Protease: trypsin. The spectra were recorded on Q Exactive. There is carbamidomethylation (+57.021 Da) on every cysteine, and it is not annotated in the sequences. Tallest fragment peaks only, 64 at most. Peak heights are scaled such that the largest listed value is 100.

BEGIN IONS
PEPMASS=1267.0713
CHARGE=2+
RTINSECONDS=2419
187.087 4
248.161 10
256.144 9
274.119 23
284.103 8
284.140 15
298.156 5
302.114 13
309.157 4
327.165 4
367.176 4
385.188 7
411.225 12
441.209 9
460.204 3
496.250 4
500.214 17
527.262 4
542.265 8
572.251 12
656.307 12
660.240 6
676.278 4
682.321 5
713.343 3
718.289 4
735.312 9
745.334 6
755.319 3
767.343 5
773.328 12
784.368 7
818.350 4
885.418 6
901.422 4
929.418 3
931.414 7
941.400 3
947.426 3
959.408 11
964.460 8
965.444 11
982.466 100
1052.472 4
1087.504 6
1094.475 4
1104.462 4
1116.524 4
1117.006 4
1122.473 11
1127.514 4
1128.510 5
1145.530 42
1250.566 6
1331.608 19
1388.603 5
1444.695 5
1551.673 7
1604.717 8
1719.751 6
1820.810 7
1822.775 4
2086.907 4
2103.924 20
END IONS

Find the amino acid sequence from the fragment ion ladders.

Converting the precursor at m/z 1267.0713 (2+) to neutral mass gives 2532.128 Da.

y series, read from the C-terminus, beginning at water plus a proton (19.018):
y2 248.161: +229.143 = a mass that would fit K + T
y3 411.225: +163.064 = Y
y4 542.265: +131.040 = M
y5 656.307: +114.042 = N
y6 784.368: +128.061 = Q
y7 885.418: +101.050 = T
y8 982.466: +97.048 = P
y9 1145.530: +163.064 = Y
y10 1331.608: +186.078 = W
y11 1444.695: +113.087 = L/I
y12 1604.717: +160.022 = C(+57.02)
y13 1719.751: +115.034 = D
y14 1820.810: +101.059 = T
y16 2103.924: +283.114 = a mass that would fit P + W
Remaining mass between the last y ion and MH+: 429.21 = a gap, not read here

The b series goes from the N-terminus, and its starting value is a proton (1.007):
b2 302.114: +301.107 = a mass that would fit D + W
b4 527.262: +225.148 = a mass that would fit K + P
b5 713.343: +186.081 = W
b7 929.418: +216.075 = a mass that would fit D + T, or E + S
b(n) 1388.603: +459.185 = a gap, not read here
b(n) 1551.673: +163.070 = Y

b 302.114 plus y 2103.924 differs from the neutral mass plus two protons by 128.10 = K
b 527.262 plus y 2103.924 differs from the neutral mass plus two protons by 97.04 = P

These singly charged ions give only part of the sequence: [301.107 Da]KPWTDCLWYPTQNMY[229.143 Da]. Each L may be isoleucine.

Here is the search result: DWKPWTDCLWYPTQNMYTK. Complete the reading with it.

301.107 Da is DW, whose residues add up to 301.106.
229.143 Da is TK, whose residues add up to 229.143.
Whole peptide: calculated 2532.124 Da, measured 2532.128.

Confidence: almost certain, 99%
Annotated peaks:
982.466	y8
1145.530	y9
274.119	a2
2103.924	y16
1331.608	y10
500.214	internal PWTD
284.140	internal PW
302.114	b2
411.225	y3
656.307	y5
572.251	internal PTQNM
773.328	internal PWTDCL
965.444	y8-NH3
248.161	y2
441.209	internal PTQN
735.312	internal PTQNMY
256.144	internal PW-CO
964.460	y8-H2O
542.265	y4
1604.717	y12
284.103	b2-H2O
1551.673	b11
385.188	internal PWT
1820.810	y14
784.368	y6
885.418	y7
660.240	internal PWTDC
1719.751	y13
1388.603	b10
1128.510	y9-NH3
1444.695	y11
767.343	y6-NH3
1052.472	y16++
901.422	a7
527.262	b4
1116.524	y17++
327.165	internal PTQ
2086.907	y16-NH3
1127.514	y9-H2O
367.176	internal PWT-H2O
309.157	internal PTQ-H2O
929.418	b7
460.204	internal CLW
713.343	b5